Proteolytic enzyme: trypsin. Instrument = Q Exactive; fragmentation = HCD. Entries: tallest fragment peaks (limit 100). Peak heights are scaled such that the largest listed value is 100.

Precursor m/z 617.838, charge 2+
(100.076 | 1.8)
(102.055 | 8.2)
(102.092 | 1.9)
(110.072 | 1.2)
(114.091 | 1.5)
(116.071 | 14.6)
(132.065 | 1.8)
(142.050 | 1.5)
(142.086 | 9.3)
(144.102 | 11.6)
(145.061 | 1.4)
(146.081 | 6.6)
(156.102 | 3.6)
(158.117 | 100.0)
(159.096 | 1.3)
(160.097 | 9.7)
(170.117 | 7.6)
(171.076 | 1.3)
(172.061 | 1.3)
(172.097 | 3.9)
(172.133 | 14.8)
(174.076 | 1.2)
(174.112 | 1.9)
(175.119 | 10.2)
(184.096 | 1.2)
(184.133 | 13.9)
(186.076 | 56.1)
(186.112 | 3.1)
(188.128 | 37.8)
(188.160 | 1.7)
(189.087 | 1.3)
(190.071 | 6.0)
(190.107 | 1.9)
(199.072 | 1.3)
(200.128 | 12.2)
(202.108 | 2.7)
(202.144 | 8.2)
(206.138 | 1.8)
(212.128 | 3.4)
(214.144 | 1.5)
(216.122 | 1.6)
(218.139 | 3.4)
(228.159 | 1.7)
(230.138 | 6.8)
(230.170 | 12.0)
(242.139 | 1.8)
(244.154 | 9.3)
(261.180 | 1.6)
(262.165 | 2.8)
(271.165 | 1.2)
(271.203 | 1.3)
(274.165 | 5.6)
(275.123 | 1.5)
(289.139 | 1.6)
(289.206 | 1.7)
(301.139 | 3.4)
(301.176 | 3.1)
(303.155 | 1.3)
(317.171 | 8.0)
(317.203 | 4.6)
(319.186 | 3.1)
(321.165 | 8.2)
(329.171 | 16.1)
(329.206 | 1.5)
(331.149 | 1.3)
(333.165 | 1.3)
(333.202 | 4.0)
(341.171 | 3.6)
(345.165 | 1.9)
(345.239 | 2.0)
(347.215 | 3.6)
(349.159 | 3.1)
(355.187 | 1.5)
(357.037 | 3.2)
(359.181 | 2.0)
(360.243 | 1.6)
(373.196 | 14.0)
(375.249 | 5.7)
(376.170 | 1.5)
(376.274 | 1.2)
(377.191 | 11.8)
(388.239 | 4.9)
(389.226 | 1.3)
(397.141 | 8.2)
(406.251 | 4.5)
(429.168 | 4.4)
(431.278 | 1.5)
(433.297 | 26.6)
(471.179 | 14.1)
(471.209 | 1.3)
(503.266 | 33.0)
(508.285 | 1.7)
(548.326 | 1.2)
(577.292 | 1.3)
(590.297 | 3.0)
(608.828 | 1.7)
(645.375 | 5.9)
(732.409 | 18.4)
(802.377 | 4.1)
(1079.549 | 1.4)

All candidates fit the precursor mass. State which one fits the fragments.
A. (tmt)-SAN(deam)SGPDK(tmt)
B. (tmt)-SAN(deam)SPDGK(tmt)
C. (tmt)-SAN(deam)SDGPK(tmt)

The answer is B. Match counts for b and y ions: 7 for A, 10 for B and 7 for C.

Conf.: almost certain, 99%
Annotated peaks: 230.170 -> cleaved tag, 289.206 -> a1, 317.203 -> b1, 360.243 -> a2, 376.274 -> y1, 388.239 -> b2, 433.297 -> y2, 503.266 -> b3, 548.326 -> y3, 590.297 -> b4, 608.828 -> parent-H2O++, 645.375 -> y4, 732.409 -> y5, 802.377 -> b6